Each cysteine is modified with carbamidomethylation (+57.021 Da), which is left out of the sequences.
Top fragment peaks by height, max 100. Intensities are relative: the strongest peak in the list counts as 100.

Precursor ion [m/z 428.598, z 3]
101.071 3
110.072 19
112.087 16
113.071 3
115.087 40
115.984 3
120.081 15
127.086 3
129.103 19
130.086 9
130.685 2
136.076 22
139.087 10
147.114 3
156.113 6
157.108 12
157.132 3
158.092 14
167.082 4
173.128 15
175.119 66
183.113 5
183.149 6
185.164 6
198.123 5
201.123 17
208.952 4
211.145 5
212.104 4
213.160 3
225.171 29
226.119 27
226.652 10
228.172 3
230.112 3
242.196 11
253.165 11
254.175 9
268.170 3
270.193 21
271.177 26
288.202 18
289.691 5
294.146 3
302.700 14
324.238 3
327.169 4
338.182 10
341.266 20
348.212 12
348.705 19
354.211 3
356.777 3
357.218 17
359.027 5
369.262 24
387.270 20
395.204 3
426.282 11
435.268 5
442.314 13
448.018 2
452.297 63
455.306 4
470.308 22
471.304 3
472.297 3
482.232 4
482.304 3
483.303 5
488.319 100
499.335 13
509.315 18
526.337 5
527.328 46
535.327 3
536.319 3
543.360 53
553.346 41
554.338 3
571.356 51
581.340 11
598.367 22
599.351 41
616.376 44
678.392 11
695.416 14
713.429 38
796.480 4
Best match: RIVTTPQTVLR
Match probability: 99%
Competing matches: nothing close
PTMs: none
Elemental formula: C56H102N18O16
Matched intensity: 68%
Bonds covered: 9 of 10
Neutral mass: 1282.772 Da
Stretches of unproven order: R1-I2
Assignments: y1 = 175.119; y2 = 288.202; y3 = 387.270; y4 = 488.319; y5 = 616.376; y6 = 713.429; y6^2+ = 357.218; b2 = 270.193; b3 = 369.262; b4 = 470.308; b5 = 571.356; y1-H2O = 157.108; y1-NH3 = 158.092; y2-NH3 = 271.177; y5-H2O = 598.367; y5-NH3 = 599.351; y6-H2O = 695.416; y6-H2O^2+ = 348.212; y6-NH3^2+ = 348.705; b2-NH3 = 253.165; b2-NH3^2+ = 127.086; b4-H2O = 452.297; b4-H2O^2+ = 226.652; b5-H2O = 553.346; a2 = 242.196; a3 = 341.266; a4 = 442.314; a5 = 543.360; int. VT-CO = 173.128; int. VT-H2O = 183.113; int. IV-CO = 185.164; int. PQ-CO = 198.123; int. VT = 201.123; int. QT-H2O = 212.104; int. IV = 213.160; int. PQ = 226.119; int. QT = 230.112; int. TPQ = 327.169; immonium Q = 101.071; immonium R-NH3 = 112.087

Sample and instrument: The sample was taken from Homo sapiens. Experimental condition: strain: HUVEC (primary human umbilical vein endothelial cells); material: endothelial cells; treatment: interleukin 1-beta; extract: cytoplasmic fraction; method: Q Exactive, data-dependent acquisition, label-free. Peptides were produced with trypsin as the protease. Dissociation method: HCD.